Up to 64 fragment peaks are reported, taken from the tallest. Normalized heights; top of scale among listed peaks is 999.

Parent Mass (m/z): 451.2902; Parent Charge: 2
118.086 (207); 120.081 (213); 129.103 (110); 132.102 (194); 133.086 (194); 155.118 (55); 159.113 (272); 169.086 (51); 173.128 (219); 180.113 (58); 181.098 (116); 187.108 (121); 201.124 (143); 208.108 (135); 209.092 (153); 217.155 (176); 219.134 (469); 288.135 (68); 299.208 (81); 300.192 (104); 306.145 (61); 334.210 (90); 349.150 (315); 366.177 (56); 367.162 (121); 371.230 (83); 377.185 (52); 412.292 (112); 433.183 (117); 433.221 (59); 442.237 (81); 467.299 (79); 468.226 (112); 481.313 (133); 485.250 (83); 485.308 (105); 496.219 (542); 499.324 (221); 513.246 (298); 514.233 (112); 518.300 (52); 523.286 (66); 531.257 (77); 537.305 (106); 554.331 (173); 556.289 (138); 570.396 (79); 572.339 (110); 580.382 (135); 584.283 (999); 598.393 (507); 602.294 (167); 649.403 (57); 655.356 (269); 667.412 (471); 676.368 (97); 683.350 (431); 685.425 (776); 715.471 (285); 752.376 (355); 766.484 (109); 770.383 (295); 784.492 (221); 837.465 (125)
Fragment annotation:
m/z 685.425: b(7)
m/z 598.393: b(6)
m/z 667.412: b(7)-H2O
m/z 715.471: y(7)
m/z 159.113: a(2)
m/z 784.492: b(8)
m/z 118.086: y(1)
m/z 217.155: y(2)
m/z 580.382: b(6)-H2O
m/z 187.108: b(2)
m/z 412.292: KGLL internal
m/z 766.484: b(8)-H2O
m/z 485.308: b(5)
m/z 300.192: LSV internal
m/z 334.210: b(7)-H2O 2+
m/z 371.230: GLLS internal
m/z 299.208: KGL internal
m/z 570.396: a(6)
m/z 467.299: b(5)-H2O
Top hit: SVKGLLSVV
Confidence: 99%
Alternative assignments: none found
Mods: none
Monoisotopic mass: 900.5644 Da
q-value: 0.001
Species: Homo sapiens
Stretches of unproven order: S1-V2, K3-L5

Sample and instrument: This sample is of Homo sapiens origin. Sample details: material: primary tumor tissue (colon); clinical group: colorectal adenocarcinoma; extract: HLA class I peptides (W6/32 immunoprecipitation). Enzyme field: none; sample not digested. Which instrument? Orbitrap Ascend.